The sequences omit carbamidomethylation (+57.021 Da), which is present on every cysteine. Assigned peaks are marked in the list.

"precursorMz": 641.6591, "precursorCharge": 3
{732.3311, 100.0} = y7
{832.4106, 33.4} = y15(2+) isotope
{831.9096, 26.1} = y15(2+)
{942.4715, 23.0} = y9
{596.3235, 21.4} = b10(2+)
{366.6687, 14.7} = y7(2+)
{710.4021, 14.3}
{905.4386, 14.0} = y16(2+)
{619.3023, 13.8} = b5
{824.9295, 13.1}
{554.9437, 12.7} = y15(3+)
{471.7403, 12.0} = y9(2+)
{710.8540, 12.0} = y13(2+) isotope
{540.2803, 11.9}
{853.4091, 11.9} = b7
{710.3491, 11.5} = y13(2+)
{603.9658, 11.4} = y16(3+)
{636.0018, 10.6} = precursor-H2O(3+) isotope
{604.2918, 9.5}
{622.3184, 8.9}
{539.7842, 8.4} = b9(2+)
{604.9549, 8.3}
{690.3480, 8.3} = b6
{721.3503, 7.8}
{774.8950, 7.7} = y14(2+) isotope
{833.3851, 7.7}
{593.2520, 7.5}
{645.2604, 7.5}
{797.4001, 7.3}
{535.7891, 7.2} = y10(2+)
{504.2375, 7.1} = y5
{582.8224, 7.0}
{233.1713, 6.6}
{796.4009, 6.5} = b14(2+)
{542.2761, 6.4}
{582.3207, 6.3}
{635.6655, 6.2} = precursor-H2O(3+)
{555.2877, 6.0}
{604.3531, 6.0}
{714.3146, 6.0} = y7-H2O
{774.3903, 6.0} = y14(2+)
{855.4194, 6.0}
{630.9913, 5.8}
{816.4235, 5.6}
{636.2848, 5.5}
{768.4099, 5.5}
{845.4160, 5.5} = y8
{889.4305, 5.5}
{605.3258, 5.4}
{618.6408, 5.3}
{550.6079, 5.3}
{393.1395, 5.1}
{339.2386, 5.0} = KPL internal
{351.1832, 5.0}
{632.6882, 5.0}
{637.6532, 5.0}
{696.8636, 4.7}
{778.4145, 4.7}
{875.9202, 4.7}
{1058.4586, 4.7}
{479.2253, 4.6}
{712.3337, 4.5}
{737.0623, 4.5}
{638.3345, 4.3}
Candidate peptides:
1. LFDKDAYKPLPMGDGQK: 0.99
Elemental formula: C87H135N21O26S; Calculated monoisotopic mass: 1921.9608 Da; Precursor mass error: -2.8 ppm; Intensity explained: 62%; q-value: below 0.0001; Measured neutral mass: 1921.955 Da

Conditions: The analysed material came from Flavobacterium sp. F52. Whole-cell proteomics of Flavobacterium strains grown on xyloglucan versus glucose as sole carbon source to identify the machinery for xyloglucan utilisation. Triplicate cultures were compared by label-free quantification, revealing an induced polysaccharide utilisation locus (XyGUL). Conditions of this sample: strain: DSM2064 (UW101); material: whole cells; medium: minimal A medium with xyloglucan. Proteins were cut into peptides with trypsin. Mass spectrometer: Orbitrap Fusion.